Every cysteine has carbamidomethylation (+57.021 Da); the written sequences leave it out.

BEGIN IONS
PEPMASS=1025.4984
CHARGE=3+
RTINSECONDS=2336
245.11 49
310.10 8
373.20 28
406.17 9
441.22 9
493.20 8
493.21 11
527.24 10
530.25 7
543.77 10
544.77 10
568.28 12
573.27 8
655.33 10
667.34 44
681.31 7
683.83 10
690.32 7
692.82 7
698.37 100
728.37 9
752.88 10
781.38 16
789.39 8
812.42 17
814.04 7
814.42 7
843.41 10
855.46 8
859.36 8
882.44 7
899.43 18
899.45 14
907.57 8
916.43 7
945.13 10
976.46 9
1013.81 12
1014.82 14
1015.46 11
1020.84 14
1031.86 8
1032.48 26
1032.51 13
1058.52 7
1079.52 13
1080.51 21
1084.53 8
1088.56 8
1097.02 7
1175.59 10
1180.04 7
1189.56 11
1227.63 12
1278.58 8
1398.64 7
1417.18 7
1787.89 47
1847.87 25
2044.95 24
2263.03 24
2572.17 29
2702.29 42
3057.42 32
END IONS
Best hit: APSPSQVNTGFSNPVSNYQSISNPDLKPE (highly likely, 90%)
Modified residues: none
Formula: C133H204N36O48
Calculated monoisotopic mass: 3073.4629 Da
Share of listed intensity explained: 52%
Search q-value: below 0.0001
Protein: TonB-dependent outer membrane channel HutA (hutA, A0A0H3CA06)
Organism: Caulobacter vibrioides
Observed mass: 3073.473 Da
Specificity: one end was not made by the enzyme
Peaks accounted for: y6 = 698.37 | y2 = 245.11 | y16 = 1787.89 | b7 = 667.34 | b26 = 2702.29 | b25-NH3 = 2572.17 | y3 = 373.20 | b18 = 1847.87 | b22 = 2263.03 | b20-H2O = 2044.95 | y7 = 812.42 | b8 = 781.38 | y8 = 899.45 | b6 = 568.28 | y11 = 1227.63 | y13^2 = 752.88 | y8-H2O^2 = 441.22 | b9 = 882.44 | y20^2 = 1097.02

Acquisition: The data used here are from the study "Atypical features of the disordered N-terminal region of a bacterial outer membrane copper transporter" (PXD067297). Derived from Caulobacter vibrioides NA1000. Sample conditions: strain: NA1000; medium: PYE. Protease used: trypsin. Spectrometer: timsTOF Pro.